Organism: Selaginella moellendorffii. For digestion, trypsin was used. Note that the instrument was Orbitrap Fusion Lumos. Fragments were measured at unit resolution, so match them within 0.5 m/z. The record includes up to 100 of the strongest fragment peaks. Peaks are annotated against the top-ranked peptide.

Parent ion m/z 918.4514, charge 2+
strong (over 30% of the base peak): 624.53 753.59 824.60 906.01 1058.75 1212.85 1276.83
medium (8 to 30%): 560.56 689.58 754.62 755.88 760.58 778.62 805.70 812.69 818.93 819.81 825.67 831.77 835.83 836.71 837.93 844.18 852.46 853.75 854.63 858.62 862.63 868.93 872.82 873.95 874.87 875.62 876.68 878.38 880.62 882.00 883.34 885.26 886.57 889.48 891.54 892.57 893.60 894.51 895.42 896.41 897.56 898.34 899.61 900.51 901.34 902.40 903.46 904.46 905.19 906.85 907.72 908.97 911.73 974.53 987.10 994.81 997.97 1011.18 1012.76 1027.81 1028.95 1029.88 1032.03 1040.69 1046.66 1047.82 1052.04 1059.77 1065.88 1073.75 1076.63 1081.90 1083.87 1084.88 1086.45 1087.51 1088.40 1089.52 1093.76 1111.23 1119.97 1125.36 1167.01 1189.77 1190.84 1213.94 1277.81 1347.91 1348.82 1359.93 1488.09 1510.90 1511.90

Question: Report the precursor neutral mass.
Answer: 1834.888 Da, where the mass equals 2 times (m/z − 1.00728).

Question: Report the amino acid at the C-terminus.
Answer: The residue is lysine (K).

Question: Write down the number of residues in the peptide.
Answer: The peptide is 16 residues long.

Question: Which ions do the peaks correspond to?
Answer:
* 624.53 = y5
* 753.59 = y6 +E
* 824.60 = y7 +A
* 911.73 = y8 +S
* 1058.75 = y9 +F
* 1189.77 = y10 +M
* 1276.83 = y11 +S
* 1347.91 = y12 +A
* 1510.90 = y13 +Y
* 805.70 = y14^2+ +V
* 560.56 = b5
* 778.62 = b7 +SM
* 1012.76 = b9 +FS
* 1083.87 = b10 +A
* 1212.85 = b11 +E
* 1359.93 = b12 +F
* 893.60 = y8-18
* 1040.69 = y9-18
* 760.58 = b7-18
* 754.62 = y6 13C
* 825.67 = y7 13C
* 894.51 = y8-18 13C
* 1059.77 = y9 13C
* 1084.88 = b10 13C
* 1190.84 = y10 13C
* 1213.94 = b11 13C
* 1277.81 = y11 13C
* 1348.82 = y12 13C
* 1511.90 = y13 13C

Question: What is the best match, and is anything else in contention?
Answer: ILVYASMFSAEFQDSK
Reliability: 0.99